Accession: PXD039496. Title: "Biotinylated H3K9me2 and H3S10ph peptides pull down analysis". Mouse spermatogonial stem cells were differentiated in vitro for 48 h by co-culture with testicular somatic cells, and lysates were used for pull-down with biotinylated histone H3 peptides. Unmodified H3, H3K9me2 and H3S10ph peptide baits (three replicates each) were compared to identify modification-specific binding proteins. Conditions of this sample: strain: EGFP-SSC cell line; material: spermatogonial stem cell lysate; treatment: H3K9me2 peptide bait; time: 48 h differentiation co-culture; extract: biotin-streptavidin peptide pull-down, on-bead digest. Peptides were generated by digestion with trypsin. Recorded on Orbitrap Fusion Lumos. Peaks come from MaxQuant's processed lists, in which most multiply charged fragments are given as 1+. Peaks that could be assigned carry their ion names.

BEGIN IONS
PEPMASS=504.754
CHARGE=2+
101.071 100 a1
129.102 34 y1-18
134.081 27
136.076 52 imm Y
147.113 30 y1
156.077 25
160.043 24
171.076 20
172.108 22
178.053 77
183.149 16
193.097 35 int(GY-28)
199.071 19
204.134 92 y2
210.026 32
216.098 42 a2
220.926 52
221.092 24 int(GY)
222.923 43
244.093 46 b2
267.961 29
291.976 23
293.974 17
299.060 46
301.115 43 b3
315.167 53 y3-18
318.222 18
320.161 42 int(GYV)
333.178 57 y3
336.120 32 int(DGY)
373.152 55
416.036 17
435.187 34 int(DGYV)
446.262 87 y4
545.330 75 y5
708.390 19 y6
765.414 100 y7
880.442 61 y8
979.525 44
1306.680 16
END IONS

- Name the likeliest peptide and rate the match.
  [Carbamidomethyl]-ADGYVLEGK, high, 85%; alternatively something else, very low, 15%

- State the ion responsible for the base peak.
  m/z 765.414 is y7: the last 7 residues (GYVLEGK), charge 1+.

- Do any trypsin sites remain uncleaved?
  None.

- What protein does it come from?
  Small ribosomal subunit protein eS8 (Rps8, P62242), residues 185 to 193.